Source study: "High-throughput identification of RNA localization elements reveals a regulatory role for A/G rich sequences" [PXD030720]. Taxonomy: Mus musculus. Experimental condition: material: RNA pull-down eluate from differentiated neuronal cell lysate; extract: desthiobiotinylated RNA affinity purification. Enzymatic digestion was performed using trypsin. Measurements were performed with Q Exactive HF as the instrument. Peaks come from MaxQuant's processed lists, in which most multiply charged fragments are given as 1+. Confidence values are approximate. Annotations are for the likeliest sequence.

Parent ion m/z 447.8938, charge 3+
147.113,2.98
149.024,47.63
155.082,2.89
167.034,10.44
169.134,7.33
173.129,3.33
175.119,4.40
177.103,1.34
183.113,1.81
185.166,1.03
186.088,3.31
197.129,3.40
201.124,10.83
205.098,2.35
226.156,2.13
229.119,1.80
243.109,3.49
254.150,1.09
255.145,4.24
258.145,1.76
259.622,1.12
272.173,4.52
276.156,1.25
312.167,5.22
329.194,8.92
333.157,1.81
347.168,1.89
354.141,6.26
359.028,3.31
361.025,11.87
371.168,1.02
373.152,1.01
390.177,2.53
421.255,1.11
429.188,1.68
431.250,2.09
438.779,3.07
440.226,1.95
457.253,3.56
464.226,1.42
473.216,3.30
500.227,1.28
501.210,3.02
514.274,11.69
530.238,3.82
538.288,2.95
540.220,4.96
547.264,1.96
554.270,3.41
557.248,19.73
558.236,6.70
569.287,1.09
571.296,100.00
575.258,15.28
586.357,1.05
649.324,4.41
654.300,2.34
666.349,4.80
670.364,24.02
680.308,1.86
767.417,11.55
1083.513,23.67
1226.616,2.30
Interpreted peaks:
mz,ion
155.08,int(GP)
169.13,int(PV-CO)
175.12,y1
177.10,a2
186.09,int(GQ)
197.13,int(PV)
205.10,b2
243.11,int(GQG)
254.15,int(GPV)
255.15,y2-NH3
272.17,y2
312.17,y3-NH3
329.19,y3
333.16,b3
373.15,b4-NH3
390.18,b4
429.19,b5-H2O
440.23,y4-NH3
457.25,y4
500.23,b6-H2O
501.21,b6-NH3
514.27,y5
547.26,a7
554.27,y6-NH3
557.25,b7-H2O
558.24,b7-NH3
569.29,y13++
571.30,y6
575.26,b7
654.30,b8-H2O
670.36,y7
767.42,y8
Sequence: FGQGGAGPVGGQGPR
Match probability: 99%
PTMs: none
Elemental formula: C57H88N20O18
Precursor mass error: +0.8 ppm
Explained intensity: 61%
Cleavages seen: 11 of 14
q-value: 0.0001
Taxon: Mus musculus
Measured neutral mass: 1340.660 Da